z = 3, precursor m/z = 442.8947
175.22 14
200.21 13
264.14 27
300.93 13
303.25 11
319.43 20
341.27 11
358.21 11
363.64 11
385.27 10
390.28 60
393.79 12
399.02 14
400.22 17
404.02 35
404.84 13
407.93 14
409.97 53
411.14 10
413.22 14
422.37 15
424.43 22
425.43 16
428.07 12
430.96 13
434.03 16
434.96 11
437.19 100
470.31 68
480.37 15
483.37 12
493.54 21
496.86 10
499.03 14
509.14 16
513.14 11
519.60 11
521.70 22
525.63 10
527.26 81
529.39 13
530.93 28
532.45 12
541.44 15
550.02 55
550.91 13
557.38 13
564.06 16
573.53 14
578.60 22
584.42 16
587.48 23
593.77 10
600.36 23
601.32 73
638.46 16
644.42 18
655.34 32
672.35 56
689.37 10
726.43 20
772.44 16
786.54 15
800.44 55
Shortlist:
* RAIEMAQHSQR	99%
PTMs: none; Calculated monoisotopic mass: 1325.6623 Da; Precursor mass error: +0.0 ppm; Share of listed intensity explained: 45%; Bond coverage: 9 of 10; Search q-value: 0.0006; From protein: Serine/threonine-protein kinase BRSK1 (BRSK1, A0A6J0TJ53); Protein positions: 408-418; Taxon: Pogona vitticeps; Measured neutral mass: 1325.662 Da
Ion assignments:
175.22 14 y1
200.21 13 a2
264.14 27 n/a
300.93 13 n/a
303.25 11 y2
319.43 20 n/a
341.27 11 b3
358.21 11 n/a
363.64 11 y6++
385.27 10 n/a
390.28 60 y3
393.79 12 n/a
399.02 14 n/a
400.22 17 n/a
404.02 35 n/a
404.84 13 n/a
407.93 14 n/a
409.97 53 n/a
411.14 10 n/a
413.22 14 n/a
422.37 15 n/a
424.43 22 n/a
425.43 16 n/a
428.07 12 n/a
430.96 13 n/a
434.03 16 n/a
434.96 11 n/a
437.19 100 p-H2O+++
470.31 68 b4
480.37 15 n/a
483.37 12 n/a
493.54 21 n/a
496.86 10 n/a
499.03 14 n/a
509.14 16 n/a
513.14 11 n/a
519.60 11 n/a
521.70 22 n/a
525.63 10 n/a
527.26 81 y4
529.39 13 n/a
530.93 28 n/a
532.45 12 n/a
541.44 15 n/a
550.02 55 y9++
550.91 13 n/a
557.38 13 n/a
564.06 16 n/a
573.53 14 n/a
578.60 22 n/a
584.42 16 n/a
587.48 23 n/a
593.77 10 n/a
600.36 23 n/a
601.32 73 b5
638.46 16 n/a
644.42 18 n/a
655.34 32 y5
672.35 56 b6
689.37 10 n/a
726.43 20 y6
772.44 16 n/a
786.54 15 n/a
800.44 55 b7

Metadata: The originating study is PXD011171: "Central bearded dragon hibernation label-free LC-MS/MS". The origin of the sample is Pogona vitticeps. Protease: trypsin. Instrument for these spectra: Orbitrap Fusion Lumos. Low-resolution MS/MS; allow 0.5 m/z on fragment masses.